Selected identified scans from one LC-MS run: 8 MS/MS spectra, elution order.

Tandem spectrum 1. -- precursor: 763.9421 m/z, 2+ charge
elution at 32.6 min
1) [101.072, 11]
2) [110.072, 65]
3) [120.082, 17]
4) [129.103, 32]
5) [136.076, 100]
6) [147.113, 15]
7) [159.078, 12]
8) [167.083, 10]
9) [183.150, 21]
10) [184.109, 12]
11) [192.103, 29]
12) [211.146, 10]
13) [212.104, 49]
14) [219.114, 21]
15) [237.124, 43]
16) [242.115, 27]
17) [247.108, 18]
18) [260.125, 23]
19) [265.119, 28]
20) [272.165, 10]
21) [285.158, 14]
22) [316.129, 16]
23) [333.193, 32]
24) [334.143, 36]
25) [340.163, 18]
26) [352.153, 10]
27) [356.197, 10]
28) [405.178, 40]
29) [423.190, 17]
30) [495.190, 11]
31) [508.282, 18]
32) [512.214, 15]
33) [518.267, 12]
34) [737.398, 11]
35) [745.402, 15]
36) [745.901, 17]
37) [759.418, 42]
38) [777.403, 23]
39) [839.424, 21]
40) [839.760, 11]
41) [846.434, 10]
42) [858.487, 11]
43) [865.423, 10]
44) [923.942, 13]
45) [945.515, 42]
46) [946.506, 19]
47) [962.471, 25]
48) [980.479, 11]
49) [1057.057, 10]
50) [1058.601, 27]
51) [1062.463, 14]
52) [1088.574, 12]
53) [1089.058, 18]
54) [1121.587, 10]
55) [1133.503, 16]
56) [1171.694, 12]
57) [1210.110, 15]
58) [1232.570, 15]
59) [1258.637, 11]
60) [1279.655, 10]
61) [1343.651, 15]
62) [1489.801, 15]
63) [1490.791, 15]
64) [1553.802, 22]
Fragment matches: 759.418 is y7+, 858.487 is y8+ +V, 945.515 is y9+ +S, 1058.601 is y10+ +I, 1171.694 is y11+ +L, 285.158 is b3+ +GNL, 356.197 is b4+ +A, 136.076 is imm Y
First choice: GNLALISVPGVYAPR, highly likely, 90%
Cleavages seen: 6 of 14
Likely interfering peptide: YTSALPNQGDLSLHPIGTGPFM(+15.99)FKEWK, charge 4, m/z 763.39; its peaks: 147.113 is y1+, 265.119 is b2+, 333.193 is y2+, 352.153 is b3+, 423.190 is b4+, 737.398 is y5+, 1343.651 is y11+

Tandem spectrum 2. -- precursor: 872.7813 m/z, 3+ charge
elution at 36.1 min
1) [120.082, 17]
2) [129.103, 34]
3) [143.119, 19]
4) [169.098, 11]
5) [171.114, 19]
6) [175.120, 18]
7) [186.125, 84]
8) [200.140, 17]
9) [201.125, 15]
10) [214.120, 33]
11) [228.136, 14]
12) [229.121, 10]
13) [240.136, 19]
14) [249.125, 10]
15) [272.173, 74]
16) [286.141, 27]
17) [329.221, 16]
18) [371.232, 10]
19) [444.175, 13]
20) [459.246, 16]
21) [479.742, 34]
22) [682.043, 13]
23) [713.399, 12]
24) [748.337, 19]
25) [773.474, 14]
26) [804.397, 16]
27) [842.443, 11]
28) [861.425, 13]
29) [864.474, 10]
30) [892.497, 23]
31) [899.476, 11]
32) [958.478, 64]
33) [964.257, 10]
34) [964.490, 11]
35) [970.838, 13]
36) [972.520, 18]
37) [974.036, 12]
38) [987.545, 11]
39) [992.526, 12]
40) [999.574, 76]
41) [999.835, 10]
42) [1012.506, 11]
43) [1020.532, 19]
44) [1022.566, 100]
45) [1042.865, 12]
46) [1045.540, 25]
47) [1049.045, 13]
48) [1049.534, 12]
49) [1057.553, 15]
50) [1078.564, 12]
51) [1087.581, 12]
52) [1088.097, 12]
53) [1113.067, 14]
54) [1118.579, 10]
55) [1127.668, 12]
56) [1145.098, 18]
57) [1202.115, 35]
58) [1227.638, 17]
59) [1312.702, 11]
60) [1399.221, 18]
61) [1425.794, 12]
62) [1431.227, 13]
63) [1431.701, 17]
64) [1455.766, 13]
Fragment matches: 175.120 is y1+ +R, 773.474 is y7+, 999.574 is y9+ +PE, 1127.668 is y10+ +K, 892.497 is y18++, 974.036 is y19++ +Y, 1022.566 is y20++ +P, 1202.115 is y23++ +DDE, 214.120 is b2+ +NV, 444.175 is b4+ +DD, 1078.564 is y21-NH3++, 186.125 is a2+, 120.082 is imm F
First choice: NVDDEPYGGGAGMLLKPEPLFAAVR, highly likely, 90%
Cleavages seen: 9 of 24

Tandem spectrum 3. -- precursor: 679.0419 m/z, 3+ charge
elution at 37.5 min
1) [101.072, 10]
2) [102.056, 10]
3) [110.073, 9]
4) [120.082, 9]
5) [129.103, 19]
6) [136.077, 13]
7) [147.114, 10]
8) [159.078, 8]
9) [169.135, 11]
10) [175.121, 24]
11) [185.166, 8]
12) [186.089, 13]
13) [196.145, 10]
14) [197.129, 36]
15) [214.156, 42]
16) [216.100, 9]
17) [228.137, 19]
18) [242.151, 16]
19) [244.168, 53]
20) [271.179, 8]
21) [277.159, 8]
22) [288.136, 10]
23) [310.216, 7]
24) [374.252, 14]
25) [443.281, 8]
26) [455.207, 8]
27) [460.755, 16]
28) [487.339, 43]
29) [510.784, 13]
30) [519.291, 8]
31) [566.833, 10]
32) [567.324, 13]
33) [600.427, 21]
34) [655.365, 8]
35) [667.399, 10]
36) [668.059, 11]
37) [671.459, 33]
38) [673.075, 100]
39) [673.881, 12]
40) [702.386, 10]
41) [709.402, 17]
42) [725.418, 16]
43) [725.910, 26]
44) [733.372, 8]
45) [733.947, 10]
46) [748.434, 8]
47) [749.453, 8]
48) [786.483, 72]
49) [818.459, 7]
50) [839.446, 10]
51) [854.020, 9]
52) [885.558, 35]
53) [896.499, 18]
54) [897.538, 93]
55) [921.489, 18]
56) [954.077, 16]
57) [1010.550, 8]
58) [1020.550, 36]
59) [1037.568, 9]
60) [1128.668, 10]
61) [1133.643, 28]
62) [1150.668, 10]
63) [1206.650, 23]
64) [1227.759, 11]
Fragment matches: 147.114 is y1+ +K, 244.168 is y2+ +P, 702.386 is y6+, 839.446 is y7+ +H, 725.418 is y13++, 818.459 is y14++ +W, 186.089 is b3+ +GGA, 896.499 is b17++, 129.103 is y1-H2O+, 110.073 is imm H, 120.082 is imm F
First choice: GGAITWPVITSLHPVFDPK, highly likely, 90%
Cleavages seen: 7 of 18
Likely interfering peptide: QLSQLRPDVLVDAILAKR, charge 3, m/z 679.08; its peaks: 175.121 is y1+, 242.151 is b2+, 374.252 is y3+, 487.339 is y4+, 600.427 is y5+, 671.459 is y6+, 885.558 is y8+, 1150.668 is b10+

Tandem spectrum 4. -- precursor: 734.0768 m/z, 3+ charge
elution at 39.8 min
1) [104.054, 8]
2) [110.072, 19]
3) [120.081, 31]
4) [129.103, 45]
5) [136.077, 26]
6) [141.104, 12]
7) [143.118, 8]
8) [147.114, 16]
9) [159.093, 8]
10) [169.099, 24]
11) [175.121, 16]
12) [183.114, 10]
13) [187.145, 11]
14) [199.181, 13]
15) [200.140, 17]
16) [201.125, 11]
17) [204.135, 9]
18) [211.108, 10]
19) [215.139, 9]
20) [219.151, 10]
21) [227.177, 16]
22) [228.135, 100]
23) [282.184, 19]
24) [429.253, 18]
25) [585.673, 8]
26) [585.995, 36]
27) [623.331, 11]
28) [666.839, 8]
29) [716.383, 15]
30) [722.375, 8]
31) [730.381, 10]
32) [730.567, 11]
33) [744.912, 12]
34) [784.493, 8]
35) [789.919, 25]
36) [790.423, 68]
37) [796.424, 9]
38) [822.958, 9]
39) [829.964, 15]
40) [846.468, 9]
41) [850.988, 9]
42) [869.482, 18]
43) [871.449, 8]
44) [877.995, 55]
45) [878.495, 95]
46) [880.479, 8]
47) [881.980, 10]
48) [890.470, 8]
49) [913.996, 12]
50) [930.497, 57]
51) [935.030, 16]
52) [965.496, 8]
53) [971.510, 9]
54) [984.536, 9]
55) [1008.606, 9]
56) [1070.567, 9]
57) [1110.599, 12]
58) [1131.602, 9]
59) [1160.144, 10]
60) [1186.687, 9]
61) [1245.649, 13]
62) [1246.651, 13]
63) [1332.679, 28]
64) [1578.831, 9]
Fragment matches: 147.114 is y1+ +K, 204.135 is y2+ +G, 790.423 is y7+, 1131.602 is y10+ +PML, 1245.649 is y12+ +GG, 623.331 is y12++, 1332.679 is y13+ +S, 666.839 is y13++, 716.383 is y14++ +V, 1578.831 is y15+ +F, 789.919 is y15++, 846.468 is y16++ +I, 881.980 is y17++ +A, 930.497 is y18++ +P, 228.135 is b2+ +LN, 129.103 is y1-H2O+, 211.108 is b2-NH3+, 200.140 is a2+, 282.184 is internal-LPA, 429.253 is internal-PAIF, 104.054 is imm M, 120.081 is imm F, 1246.651 is y12+ isotope
First choice: LNLPAIFVSGGPMLPGRFEGK, almost certain, 99%
Cleavages seen: 12 of 20

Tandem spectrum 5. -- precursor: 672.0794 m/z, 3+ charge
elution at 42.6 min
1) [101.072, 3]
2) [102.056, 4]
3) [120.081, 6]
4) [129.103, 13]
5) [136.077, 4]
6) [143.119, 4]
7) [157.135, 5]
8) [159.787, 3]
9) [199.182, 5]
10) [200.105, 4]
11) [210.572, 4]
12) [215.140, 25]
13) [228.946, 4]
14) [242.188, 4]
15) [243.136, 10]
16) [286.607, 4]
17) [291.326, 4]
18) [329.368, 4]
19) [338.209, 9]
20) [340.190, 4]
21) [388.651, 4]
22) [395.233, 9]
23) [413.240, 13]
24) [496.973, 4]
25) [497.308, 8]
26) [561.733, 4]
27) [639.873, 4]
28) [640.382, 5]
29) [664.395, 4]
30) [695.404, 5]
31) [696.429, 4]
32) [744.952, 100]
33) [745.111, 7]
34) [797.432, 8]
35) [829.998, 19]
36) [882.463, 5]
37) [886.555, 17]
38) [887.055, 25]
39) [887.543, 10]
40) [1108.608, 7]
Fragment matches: 639.873 is y11++, 696.429 is y12++ +L, 744.952 is y13++ +P, 829.998 is y15++ +GI, 886.555 is y16++ +L, 243.136 is b2+ +EI, 413.240 is b4+ +LG, 664.395 is y6-NH3+, 338.209 is b3-H2O+, 395.233 is b4-H2O+, 102.056 is a1+, 215.140 is a2+, 340.190 is internal-PLE, 695.404 is internal-PLEEII, 887.055 is y16++ isotope
First choice: EILGIPLEEIIIPVRPGR, highly likely, 90%
Cleavages seen: 6 of 17

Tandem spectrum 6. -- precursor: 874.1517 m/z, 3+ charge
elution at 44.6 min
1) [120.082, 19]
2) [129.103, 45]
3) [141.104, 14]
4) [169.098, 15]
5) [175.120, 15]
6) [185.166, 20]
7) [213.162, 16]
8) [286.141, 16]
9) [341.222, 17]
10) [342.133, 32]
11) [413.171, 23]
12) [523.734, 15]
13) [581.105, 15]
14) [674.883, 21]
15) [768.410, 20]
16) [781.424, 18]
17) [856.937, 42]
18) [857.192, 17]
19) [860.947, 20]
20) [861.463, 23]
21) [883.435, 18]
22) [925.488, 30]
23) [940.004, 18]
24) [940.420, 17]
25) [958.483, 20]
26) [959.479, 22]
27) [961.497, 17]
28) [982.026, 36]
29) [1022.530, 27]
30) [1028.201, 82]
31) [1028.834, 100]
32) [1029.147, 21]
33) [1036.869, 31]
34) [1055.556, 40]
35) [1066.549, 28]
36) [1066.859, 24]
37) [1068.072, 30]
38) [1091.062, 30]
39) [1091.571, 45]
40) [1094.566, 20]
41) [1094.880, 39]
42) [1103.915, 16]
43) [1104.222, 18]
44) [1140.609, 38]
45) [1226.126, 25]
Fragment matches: 175.120 is y1+ +R, 674.883 is y11++, 860.947 is y15++, 925.488 is y16++ +E, 982.026 is y17++ +L, 1055.556 is y18++ +F, 1091.062 is y19++ +A, 1140.609 is y20++ +V, 213.162 is b2+ +VL, 341.222 is b3+ +Q, 185.166 is a2+, 120.082 is imm F, 1091.571 is y19++ isotope
First choice: VLQVAFLEESGVPTESVFRPLFR, highly likely, 90%
Cleavages seen: 9 of 22

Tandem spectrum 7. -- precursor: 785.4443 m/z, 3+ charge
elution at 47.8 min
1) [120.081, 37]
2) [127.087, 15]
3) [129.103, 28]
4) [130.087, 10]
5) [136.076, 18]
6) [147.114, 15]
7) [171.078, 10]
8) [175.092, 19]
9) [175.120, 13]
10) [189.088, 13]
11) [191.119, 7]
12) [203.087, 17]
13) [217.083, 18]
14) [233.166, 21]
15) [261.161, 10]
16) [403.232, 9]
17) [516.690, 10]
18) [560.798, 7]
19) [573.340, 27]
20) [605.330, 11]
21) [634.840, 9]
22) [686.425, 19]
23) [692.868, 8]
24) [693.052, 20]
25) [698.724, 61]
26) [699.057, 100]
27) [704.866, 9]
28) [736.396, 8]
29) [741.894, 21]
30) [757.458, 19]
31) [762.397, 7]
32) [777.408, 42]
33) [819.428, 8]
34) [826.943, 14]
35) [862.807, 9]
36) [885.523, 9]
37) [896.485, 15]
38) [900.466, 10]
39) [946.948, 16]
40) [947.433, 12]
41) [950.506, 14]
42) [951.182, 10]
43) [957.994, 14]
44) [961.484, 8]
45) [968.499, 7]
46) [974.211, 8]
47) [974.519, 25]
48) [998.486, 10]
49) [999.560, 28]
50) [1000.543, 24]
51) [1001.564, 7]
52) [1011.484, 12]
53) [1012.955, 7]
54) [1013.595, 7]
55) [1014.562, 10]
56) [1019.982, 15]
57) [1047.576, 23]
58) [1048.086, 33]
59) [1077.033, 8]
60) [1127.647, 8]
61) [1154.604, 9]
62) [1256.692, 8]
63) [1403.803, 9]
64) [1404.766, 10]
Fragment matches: 175.120 is y1+ +R, 403.232 is y3+ +LD, 573.340 is y5+ +GI, 686.425 is y6+ +L, 757.458 is y7+ +A, 885.523 is y8+ +Q, 1000.543 is y9+ +D, 1047.576 is y19++, 698.724 is y19+++, 261.161 is b2+ +FL, 741.894 is y13-NH3++, 233.166 is a2+, 120.081 is imm F, 699.057 is y19+++ isotope, 1048.086 is y19++ isotope
First choice: FLPPLTVSKEEIDQALGILDR, highly likely, 90%
Cleavages seen: 8 of 20

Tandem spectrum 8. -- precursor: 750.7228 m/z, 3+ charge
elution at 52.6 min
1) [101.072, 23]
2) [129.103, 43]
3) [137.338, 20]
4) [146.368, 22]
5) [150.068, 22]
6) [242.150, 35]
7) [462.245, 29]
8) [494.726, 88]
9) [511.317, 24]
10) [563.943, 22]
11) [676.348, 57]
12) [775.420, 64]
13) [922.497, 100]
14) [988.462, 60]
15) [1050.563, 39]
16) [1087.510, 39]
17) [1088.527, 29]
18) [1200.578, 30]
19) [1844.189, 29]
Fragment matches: 676.348 is y6+, 775.420 is y7+ +V, 922.497 is y8+ +F, 1050.563 is y9+ +Q, 494.726 is b10++, 1087.510 is b11+ +V, 1200.578 is b12+ +L, 129.103 is y1-H2O+, 242.150 is internal-LQ, 101.072 is imm Q
First choice: M(+15.99)GKPSDGLEGVLQFVVDTVDK, highly likely, 90%
Cleavages seen: 6 of 20

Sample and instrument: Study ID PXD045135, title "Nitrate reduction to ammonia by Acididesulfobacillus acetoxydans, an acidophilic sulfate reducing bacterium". The sample analysed here came from Acididesulfobacillus acetoxydans. Proteolysis was carried out with trypsin. Data were collected with HCD fragmentation on Orbitrap Exploris 480.